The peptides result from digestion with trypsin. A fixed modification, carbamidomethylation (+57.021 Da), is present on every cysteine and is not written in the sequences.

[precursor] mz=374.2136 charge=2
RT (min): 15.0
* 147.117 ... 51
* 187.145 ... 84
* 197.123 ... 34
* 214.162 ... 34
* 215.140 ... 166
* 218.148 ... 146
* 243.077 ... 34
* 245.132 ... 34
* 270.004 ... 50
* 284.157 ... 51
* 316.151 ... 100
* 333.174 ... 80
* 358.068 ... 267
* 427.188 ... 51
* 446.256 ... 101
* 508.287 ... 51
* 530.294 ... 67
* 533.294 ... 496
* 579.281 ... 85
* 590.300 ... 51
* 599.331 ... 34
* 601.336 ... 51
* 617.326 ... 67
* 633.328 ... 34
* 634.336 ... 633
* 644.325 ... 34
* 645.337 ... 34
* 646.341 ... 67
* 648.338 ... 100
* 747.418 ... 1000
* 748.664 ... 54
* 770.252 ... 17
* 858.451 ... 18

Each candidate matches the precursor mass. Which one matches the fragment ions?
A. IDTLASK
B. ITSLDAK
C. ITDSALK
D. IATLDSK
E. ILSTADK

Final answer: B, ITSLDAK.

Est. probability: 99%
Fragment assignments: 147.117 (y1), 218.148 (y2), 333.174 (y3), 446.256 (y4), 533.294 (y5), 634.336 (y6), 215.140 (b2), 530.294 (b5), 601.336 (b6), 316.151 (y3-NH3), 617.326 (y6-NH3), 197.123 (b2-H2O), 284.157 (b3-H2O), 187.145 (a2), 747.418 (prec)